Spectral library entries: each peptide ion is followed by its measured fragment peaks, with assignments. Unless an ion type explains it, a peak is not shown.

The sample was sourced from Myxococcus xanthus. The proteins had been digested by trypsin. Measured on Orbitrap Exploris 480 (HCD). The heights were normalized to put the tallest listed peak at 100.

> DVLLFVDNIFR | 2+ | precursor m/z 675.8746
> 910.48 100.0 [y7]
> 328.19 55.8 [b3]
> 1023.56 48.7 [y8]
> 763.41 40.5 [y6]
> 664.34 29.9 [y5]
> 549.32 22.3 [y4]
> 1136.64 15.6 [y9]
> 441.27 13.8 [b4]
> 322.19 3.0 [y2]
Probability correct: 0.99

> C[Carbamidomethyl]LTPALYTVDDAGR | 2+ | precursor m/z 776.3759
> 1177.58 100.0 [y11]
> 375.17 52.2 [b3]
> 274.12 42.6 [b2]
> 896.41 35.6 [y8]
> 1278.63 26.3 [y12]
> 733.35 20.5 [y7]
> 1009.49 19.0 [y9]
> 589.29 15.4 [y11++]
> 303.18 10.2 [y3]
> 1080.52 9.6 [y10]
> 639.82 9.5 [y12++]
> 630.81 7.9 [y12-H2O++]
> 418.20 7.8 [y4]
> 282.18 7.7 [internal-PAL]
> 632.30 7.2 [y6]
> 252.14 5.7 [internal-TPA-H2O]
> 533.23 5.7 [y5]
> 357.16 5.5 [b3-H2O]
> 270.15 3.6 [internal-TPA]
Probability correct: 0.99